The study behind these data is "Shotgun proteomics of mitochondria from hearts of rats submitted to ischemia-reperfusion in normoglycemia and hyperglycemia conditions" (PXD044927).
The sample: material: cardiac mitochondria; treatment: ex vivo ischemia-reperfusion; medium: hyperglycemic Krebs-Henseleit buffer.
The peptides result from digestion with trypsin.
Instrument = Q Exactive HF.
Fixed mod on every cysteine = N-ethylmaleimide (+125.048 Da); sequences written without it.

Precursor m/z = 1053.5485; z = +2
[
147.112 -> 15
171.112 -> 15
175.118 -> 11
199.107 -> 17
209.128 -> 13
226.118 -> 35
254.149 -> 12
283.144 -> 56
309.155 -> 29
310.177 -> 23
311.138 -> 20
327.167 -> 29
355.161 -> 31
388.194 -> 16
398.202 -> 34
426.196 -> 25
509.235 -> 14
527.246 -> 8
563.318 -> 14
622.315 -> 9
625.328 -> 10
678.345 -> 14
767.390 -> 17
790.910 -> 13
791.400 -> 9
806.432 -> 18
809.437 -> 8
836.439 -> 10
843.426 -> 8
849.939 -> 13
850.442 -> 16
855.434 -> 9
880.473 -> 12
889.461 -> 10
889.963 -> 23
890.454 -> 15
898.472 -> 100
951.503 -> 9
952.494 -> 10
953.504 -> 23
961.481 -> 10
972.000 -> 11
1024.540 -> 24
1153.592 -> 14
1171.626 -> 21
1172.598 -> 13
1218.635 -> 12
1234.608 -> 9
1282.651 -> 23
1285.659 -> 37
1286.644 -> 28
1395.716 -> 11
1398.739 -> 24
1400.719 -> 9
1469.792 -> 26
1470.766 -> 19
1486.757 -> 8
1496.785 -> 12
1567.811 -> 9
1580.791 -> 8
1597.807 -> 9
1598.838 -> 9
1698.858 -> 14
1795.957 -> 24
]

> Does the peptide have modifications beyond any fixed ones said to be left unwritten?
Yes, this peptide has oxidation on M17.

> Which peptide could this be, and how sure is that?
ALPQEATIETTAISSSM[Oxidation]VIK, 90%

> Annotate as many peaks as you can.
[(147.11, "y1"), (767.39, "y7"), (806.43, "b8-H2O"), (880.47, "y8"), (951.50, "y9"), (952.49, "y18-H2O^2"), (953.50, "b9"), (961.48, "y18^2"), (1153.59, "y11"), (1282.65, "y12"), (1395.72, "y13"), (1496.79, "y14"), (1567.81, "y15")]

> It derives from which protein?
Titin (Ttn, A0A8I5ZUN3), residues 16889 to 16908; number of other genes with the same peptide: 1.

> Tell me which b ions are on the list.
b9.